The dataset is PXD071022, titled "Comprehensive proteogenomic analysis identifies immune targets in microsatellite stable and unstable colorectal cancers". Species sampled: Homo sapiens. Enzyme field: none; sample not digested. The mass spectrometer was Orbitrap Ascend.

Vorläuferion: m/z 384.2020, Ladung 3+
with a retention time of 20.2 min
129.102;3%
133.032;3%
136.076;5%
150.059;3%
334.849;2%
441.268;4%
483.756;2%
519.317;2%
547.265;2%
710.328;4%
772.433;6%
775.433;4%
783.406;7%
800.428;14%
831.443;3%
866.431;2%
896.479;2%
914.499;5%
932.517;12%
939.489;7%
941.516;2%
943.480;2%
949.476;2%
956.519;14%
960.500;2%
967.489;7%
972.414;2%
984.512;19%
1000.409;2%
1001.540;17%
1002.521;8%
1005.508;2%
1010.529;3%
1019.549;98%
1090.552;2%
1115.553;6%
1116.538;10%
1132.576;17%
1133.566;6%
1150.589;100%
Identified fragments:
136.08 immonium Y
150.06 y1
441.27 b3
547.27 y5
710.33 y6
800.43 b6-NH3
866.43 y7
914.50 b7
984.51 b8-NH3
1001.54 b8
1005.51 y8-NH3
1150.59 parent
Putative IDs: {"QRRYGRPSM": 0.99}
Mods: none | Calculated mass: 1149.5825 Da | Mass error: +1.4 ppm | Bond coverage: 5 of 8 | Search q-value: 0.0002 | Source protein: Protein sel-1 homolog 3 (SEL1L3, Q68CR1) | Position in protein: 485-493 | Residues the ladder does not order: Q1-R2, G5-P7